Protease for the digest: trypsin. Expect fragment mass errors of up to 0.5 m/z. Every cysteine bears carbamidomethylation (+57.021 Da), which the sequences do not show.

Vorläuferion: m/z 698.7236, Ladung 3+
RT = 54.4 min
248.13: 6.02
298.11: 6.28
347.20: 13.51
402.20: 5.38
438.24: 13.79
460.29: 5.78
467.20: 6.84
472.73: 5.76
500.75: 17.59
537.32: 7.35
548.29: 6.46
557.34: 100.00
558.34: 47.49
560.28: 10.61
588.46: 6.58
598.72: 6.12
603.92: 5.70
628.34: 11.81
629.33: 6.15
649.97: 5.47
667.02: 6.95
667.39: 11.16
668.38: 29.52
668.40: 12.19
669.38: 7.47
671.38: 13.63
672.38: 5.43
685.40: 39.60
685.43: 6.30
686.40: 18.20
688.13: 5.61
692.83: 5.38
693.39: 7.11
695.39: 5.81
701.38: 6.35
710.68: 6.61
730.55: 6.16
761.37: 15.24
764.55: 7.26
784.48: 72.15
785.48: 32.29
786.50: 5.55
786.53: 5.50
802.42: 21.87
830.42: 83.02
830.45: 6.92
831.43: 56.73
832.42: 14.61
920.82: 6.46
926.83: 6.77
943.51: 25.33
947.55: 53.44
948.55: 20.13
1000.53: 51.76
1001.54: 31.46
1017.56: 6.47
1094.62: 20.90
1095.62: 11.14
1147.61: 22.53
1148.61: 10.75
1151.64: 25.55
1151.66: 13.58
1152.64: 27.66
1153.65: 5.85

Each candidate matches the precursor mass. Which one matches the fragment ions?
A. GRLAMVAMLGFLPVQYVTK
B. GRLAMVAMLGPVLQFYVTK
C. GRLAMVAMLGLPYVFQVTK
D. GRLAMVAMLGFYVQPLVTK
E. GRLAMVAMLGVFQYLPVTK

D - GRLAMVAMLGFYVQPLVTK. Tally of matched b and y ions: 13 for A, 13 for B, 12 for C, 17 for D and 13 for E.

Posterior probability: 99%
Peak assignments: y2 248.13; y3 347.20; y4 460.29; b10++ 500.75; y5 557.34; y5 13C 558.34; b6 628.34; b6 13C 629.33; y6-H2O 667.39; y6-NH3 668.38; a7 671.38; y6 685.40; y7 784.48; y7 13C 785.48; a8 802.42; b8 830.42; b9 943.51; y8 947.55; y8 13C 948.55; b10 1000.53; b10 13C 1001.54; y9 1094.62; y9 13C 1095.62; b11 1147.61; b11 13C 1148.61; y10 1151.64